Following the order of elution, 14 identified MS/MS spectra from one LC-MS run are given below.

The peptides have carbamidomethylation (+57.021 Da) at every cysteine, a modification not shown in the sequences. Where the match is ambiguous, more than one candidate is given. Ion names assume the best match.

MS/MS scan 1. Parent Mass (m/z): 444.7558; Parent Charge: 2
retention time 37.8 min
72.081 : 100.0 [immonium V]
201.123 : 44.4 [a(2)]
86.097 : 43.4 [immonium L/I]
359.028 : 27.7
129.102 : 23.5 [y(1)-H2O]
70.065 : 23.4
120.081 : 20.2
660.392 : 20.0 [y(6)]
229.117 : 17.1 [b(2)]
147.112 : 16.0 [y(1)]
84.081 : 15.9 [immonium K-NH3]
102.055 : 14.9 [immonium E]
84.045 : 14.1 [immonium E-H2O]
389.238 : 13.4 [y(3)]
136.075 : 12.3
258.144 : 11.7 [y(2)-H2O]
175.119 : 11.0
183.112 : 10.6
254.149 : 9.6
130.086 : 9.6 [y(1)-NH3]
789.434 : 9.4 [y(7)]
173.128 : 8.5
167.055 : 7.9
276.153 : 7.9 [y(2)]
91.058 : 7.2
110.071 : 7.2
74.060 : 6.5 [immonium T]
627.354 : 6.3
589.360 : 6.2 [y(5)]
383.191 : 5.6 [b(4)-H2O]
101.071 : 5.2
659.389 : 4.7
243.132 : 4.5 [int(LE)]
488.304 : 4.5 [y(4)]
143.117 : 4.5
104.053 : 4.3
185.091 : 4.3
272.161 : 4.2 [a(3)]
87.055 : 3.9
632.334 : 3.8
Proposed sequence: VEATVLEK (prob. 99%)
Modified residues: none

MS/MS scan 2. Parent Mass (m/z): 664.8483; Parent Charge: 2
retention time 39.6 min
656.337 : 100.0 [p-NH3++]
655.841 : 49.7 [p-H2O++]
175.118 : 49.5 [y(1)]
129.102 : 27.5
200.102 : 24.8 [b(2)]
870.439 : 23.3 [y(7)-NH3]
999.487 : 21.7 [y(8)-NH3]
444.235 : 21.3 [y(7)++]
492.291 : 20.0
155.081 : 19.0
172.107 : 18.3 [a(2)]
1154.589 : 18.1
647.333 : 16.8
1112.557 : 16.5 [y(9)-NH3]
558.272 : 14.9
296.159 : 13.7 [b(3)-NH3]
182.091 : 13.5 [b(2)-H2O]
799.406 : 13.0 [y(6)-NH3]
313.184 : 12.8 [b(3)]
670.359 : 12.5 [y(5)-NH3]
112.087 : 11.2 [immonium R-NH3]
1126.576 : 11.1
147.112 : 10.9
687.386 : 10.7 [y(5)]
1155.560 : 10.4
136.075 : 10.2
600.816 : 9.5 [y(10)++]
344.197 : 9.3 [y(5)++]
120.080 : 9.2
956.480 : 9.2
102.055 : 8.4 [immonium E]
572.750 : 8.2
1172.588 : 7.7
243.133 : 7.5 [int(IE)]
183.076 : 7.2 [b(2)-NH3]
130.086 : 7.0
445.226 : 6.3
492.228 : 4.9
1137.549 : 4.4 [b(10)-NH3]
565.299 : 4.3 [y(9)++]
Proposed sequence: QAIEAEIRNER (prob. 99%)
Modified residues: none

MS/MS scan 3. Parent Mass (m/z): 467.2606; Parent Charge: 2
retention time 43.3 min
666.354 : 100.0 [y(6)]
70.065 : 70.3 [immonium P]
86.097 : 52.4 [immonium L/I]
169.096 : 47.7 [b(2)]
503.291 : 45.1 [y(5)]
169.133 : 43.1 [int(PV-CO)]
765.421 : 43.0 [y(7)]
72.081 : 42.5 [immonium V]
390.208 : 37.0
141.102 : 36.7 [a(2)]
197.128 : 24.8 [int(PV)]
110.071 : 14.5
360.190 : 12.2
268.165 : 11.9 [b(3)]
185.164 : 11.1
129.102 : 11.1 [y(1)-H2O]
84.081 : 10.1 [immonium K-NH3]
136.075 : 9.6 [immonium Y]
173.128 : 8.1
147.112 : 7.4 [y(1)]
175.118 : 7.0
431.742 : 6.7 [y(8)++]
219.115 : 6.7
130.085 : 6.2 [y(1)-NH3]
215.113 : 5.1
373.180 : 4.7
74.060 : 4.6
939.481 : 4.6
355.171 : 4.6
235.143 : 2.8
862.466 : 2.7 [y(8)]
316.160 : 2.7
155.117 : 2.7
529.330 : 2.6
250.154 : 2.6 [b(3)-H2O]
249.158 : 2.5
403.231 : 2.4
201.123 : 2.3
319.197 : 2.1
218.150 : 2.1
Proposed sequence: APVYADLGK (prob. 90%)
Modified residues: none

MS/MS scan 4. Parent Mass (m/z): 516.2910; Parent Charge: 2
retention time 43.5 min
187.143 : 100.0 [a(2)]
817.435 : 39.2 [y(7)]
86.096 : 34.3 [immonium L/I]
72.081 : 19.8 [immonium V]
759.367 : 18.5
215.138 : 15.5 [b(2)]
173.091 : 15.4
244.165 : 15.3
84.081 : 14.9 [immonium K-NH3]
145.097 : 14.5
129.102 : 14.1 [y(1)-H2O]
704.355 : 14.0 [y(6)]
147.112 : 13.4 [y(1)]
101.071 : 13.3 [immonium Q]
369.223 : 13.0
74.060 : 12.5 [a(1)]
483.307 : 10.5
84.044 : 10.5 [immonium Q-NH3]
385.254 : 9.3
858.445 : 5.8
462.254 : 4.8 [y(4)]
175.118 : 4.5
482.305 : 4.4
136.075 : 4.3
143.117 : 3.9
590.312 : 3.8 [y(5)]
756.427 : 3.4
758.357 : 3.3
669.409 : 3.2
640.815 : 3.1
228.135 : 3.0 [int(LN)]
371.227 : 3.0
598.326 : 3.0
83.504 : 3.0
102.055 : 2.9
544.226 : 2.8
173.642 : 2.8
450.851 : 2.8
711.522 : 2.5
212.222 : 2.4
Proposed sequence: TILNQDTVK (prob. 99%)
Modified residues: none

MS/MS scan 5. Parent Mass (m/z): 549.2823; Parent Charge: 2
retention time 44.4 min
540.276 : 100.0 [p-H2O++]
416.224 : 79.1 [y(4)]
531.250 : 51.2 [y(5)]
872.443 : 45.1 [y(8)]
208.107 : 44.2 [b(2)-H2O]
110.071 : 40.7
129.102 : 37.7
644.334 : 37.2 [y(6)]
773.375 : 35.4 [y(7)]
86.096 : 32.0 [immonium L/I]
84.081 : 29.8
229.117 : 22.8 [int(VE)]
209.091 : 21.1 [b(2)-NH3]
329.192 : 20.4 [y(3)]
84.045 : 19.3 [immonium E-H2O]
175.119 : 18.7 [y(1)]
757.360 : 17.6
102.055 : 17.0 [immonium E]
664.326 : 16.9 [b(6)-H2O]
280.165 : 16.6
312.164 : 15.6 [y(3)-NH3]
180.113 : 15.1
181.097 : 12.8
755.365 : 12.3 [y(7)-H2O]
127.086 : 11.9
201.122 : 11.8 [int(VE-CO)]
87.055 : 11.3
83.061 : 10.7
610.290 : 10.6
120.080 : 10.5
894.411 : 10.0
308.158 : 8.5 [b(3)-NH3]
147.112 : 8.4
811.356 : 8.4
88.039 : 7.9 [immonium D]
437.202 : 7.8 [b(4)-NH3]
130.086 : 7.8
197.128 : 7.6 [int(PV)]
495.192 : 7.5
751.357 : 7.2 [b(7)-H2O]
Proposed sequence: QPVEIDSPGR (prob. 99%)
Modified residues: none

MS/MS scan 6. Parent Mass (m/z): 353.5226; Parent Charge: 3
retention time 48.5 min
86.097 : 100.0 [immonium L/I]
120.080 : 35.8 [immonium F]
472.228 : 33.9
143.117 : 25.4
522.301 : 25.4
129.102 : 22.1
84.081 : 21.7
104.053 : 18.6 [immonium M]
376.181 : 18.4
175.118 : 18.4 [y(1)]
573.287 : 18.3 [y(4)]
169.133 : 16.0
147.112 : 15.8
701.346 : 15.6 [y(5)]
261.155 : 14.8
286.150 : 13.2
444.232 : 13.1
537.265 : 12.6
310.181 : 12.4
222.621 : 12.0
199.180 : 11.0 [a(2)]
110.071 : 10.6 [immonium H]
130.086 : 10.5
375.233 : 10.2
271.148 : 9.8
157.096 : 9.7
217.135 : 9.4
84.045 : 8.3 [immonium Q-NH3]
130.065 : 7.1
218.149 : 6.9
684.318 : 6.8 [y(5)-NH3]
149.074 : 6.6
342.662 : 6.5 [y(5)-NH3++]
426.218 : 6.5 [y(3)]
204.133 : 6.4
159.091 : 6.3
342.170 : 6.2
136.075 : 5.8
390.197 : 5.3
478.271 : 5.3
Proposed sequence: LLMQFNHR (prob. 99%)
Modified residues: none

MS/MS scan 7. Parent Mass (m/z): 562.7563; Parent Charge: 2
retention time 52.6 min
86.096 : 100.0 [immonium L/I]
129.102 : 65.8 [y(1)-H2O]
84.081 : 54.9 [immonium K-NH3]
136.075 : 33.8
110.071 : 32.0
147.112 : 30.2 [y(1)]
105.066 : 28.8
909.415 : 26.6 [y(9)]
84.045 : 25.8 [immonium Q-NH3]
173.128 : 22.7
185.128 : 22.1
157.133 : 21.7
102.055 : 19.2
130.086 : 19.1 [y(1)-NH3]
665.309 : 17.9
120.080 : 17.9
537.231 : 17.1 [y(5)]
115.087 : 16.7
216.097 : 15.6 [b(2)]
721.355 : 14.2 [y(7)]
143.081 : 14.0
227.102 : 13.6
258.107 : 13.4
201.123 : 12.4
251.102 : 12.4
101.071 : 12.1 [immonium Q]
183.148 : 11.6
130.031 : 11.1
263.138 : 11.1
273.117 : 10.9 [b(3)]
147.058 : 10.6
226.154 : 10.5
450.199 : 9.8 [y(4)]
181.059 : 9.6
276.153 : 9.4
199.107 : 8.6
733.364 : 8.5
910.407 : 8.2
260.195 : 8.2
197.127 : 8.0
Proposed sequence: SQGMALSMGDK (prob. 99%)
Modified residues: none

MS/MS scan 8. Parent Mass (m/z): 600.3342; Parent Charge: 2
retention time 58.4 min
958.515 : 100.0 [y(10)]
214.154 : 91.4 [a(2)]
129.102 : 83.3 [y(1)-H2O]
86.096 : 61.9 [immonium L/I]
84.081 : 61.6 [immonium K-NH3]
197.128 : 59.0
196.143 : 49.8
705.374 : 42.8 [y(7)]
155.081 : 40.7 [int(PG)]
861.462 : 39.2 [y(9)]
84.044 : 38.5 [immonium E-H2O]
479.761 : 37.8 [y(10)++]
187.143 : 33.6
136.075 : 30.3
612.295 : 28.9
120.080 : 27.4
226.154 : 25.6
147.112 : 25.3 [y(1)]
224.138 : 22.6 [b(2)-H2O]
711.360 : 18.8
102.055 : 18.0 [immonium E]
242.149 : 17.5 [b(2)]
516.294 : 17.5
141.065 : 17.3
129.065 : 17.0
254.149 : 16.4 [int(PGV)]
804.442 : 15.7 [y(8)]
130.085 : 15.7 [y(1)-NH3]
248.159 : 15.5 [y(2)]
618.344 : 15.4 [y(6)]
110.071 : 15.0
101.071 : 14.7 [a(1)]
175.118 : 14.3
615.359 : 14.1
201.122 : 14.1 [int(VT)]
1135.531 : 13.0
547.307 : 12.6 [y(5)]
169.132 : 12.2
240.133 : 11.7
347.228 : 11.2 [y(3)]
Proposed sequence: QLPGVSAAEVTK (prob. 99%)
Modified residues: none

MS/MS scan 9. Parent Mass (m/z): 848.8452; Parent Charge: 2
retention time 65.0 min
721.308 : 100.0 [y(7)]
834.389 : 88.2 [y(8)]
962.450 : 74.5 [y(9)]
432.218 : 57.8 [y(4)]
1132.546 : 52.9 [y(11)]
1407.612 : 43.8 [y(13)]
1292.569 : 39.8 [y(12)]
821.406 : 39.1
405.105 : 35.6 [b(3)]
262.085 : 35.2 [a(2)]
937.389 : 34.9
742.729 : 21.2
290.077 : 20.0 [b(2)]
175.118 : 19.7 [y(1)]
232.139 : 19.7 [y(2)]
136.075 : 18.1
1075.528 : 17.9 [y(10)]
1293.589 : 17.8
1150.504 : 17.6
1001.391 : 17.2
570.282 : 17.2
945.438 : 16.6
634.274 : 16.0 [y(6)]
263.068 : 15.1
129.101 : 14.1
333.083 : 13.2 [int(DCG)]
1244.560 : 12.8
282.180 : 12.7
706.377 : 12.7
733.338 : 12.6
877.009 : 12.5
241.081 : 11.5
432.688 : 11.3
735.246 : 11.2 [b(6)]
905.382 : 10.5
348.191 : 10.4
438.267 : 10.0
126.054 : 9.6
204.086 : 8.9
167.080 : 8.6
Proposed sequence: CEDCGLQLSSDAEGR (prob. 99%)
Modified residues: only the fixed ones

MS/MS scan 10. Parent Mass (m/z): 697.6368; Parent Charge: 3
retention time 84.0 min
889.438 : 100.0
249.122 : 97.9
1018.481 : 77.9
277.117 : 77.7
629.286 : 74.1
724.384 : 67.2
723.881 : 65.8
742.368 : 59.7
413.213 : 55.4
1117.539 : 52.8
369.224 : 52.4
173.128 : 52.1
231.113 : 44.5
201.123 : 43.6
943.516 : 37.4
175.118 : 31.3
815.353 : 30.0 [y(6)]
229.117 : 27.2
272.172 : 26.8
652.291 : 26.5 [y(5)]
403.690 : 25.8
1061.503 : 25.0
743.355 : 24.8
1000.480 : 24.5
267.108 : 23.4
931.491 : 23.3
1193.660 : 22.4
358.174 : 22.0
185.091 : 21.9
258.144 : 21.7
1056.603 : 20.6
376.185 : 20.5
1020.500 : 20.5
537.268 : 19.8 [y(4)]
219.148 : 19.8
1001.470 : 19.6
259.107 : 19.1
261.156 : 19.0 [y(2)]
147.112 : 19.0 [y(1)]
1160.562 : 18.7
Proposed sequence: QGQEEMTGISSQYDFENK (prob. 90%)
Modified residues: none
Likely also present: EFVEFISEHEK, 2+, precursor 697.33. Ions: b(2) 277.12, b(3) 376.19, y(3) 413.21, y(5) 629.29, y(6) 742.37, y(7) 889.44, y(8) 1018.48

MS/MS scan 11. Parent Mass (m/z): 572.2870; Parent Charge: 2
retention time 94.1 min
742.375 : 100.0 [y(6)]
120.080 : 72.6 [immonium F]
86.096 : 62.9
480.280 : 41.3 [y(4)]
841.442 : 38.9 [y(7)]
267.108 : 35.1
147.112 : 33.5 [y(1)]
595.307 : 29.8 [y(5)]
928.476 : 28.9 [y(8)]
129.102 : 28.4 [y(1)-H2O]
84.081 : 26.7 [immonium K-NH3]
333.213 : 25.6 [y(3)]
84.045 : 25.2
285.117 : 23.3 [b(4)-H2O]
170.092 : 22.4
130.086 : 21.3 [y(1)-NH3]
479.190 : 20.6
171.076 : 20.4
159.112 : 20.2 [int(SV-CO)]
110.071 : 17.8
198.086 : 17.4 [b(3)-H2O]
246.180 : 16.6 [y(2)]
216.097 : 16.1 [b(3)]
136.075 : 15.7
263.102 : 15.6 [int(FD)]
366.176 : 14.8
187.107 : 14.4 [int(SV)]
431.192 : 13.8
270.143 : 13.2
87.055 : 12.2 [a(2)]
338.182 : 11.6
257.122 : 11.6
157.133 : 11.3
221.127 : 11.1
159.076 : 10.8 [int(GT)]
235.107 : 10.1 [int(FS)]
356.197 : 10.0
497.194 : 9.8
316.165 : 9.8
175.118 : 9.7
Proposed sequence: GGTSVFDFSVK (prob. 99%)
Modified residues: none

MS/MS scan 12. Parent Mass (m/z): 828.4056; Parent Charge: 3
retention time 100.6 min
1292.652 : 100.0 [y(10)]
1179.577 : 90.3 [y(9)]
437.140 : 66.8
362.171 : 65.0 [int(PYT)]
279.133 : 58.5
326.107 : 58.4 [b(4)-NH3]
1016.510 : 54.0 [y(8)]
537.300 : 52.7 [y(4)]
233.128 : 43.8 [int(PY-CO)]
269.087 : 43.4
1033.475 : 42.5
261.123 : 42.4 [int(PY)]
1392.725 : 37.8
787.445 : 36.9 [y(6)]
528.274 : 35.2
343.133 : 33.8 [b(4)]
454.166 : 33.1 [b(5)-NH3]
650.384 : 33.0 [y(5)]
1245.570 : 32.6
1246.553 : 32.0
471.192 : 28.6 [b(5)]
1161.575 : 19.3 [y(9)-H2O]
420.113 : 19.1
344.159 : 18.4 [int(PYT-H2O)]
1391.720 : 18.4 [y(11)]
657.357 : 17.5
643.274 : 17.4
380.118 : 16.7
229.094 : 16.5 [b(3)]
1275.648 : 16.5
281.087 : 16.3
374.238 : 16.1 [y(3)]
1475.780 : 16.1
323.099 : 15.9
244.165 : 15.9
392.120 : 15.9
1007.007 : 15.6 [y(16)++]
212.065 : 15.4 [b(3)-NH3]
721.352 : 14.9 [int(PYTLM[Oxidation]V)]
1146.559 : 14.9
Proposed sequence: GGNNQPYTLM[Oxidation]VLYNDHIYNLK (prob. 99%)
Modified residues: oxidation on M10

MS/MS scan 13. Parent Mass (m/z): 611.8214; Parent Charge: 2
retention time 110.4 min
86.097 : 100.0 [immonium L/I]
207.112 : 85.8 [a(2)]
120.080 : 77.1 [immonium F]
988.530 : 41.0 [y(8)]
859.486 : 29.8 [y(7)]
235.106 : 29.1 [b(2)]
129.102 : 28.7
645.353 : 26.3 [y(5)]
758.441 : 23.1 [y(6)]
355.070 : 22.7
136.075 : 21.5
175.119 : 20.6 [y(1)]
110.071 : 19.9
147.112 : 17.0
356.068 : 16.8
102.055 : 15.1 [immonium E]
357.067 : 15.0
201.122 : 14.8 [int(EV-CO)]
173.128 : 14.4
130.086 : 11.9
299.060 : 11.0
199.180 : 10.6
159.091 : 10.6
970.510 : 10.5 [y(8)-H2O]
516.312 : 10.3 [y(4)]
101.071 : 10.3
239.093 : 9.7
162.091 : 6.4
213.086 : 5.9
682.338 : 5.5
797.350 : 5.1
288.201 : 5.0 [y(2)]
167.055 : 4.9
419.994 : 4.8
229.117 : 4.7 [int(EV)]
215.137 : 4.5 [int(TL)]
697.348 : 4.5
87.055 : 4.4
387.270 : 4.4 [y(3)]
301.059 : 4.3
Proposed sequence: SFETLEEVLR (prob. 99%)
Modified residues: none

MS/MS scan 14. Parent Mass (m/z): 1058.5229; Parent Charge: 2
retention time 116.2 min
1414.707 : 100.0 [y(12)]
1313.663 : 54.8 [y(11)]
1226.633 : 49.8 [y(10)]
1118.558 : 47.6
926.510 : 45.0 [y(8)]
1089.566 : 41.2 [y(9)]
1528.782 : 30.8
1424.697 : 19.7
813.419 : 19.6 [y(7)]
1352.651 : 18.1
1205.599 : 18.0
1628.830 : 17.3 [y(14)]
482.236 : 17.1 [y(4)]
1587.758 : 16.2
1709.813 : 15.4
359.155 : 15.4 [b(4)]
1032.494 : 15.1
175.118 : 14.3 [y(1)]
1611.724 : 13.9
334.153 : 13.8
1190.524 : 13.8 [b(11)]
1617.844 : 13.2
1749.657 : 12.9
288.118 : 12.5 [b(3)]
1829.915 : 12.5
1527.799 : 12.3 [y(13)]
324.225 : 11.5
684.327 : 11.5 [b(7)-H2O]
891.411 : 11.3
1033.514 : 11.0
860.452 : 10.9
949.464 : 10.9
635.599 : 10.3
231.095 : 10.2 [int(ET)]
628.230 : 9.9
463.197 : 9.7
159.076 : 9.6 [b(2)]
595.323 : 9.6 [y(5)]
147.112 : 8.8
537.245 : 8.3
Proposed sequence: TGEAETITSHYLFALGSYR (prob. 99%)
Modified residues: none

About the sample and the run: The sample was obtained from Mytilus edulis. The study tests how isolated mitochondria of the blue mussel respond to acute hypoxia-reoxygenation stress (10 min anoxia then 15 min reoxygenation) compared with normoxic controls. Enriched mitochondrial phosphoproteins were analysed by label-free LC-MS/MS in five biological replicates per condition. Sample details: material: digestive gland mitochondria; extract: phosphoprotein enrichment; treatment: normoxic control. The digestion used trypsin. Spectrometer: Q Exactive.